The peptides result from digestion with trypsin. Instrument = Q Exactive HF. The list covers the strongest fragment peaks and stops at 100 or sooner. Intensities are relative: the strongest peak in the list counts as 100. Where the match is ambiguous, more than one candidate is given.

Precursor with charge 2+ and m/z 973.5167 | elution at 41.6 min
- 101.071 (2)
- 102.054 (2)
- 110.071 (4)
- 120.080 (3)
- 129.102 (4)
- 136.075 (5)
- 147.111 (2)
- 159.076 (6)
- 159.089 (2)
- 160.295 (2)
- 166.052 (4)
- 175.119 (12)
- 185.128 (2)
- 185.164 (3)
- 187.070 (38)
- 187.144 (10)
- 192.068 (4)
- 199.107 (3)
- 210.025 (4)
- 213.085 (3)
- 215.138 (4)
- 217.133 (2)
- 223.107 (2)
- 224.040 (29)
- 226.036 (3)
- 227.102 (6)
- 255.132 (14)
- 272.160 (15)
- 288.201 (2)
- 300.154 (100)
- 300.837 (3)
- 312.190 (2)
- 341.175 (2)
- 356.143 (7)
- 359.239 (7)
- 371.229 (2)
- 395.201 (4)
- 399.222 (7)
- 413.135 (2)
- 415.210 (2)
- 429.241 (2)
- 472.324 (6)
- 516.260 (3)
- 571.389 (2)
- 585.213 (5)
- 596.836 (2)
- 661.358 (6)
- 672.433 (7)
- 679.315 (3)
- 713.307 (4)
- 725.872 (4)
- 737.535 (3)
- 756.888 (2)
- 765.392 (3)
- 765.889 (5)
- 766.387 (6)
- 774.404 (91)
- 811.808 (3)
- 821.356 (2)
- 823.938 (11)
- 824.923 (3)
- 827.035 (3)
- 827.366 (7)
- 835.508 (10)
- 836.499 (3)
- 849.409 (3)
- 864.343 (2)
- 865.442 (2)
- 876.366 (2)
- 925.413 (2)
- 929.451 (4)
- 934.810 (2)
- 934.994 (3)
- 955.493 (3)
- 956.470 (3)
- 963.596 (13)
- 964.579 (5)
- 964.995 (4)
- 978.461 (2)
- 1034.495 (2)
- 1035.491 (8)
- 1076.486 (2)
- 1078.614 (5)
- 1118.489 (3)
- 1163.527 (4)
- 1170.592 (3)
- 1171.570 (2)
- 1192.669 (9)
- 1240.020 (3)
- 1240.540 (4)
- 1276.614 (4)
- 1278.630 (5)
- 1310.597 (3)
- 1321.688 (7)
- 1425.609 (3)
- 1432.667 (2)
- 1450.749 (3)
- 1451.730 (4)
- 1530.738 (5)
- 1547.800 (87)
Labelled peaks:
175.119 y1
288.201 y2
359.239 y3
472.324 y4
571.389 y5
672.433 y6
835.508 y7
963.596 y8
1078.614 y9
1192.669 y10
596.836 y10^2+
661.358 y11^2+
1450.749 y12
725.872 y12^2+
1547.800 y13
774.404 y13^2+
823.938 y14^2+
187.070 b2
300.154 b3
399.222 b4
765.392 y13-H2O^2+
765.889 y13-NH3^2+
679.315 b12-H2O^2+
159.076 a2
272.160 a3
371.229 a4
964.995 precursor-NH3^2+
185.128 internal AL
199.107 internal PE-CO
227.102 internal PE
356.143 internal PEE
585.213 internal PEEND
713.307 internal PEENDK
102.054 immonium E
136.075 immonium Y
766.387 y13-NH3^2+ isotope
Top candidate: DALVPEENDKYTVIALR [99%]
Modifications: none
Formula: C86H140N22O29
Precursor mass error: +1.6 ppm
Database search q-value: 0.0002
Precursor neutral mass: 1945.019 Da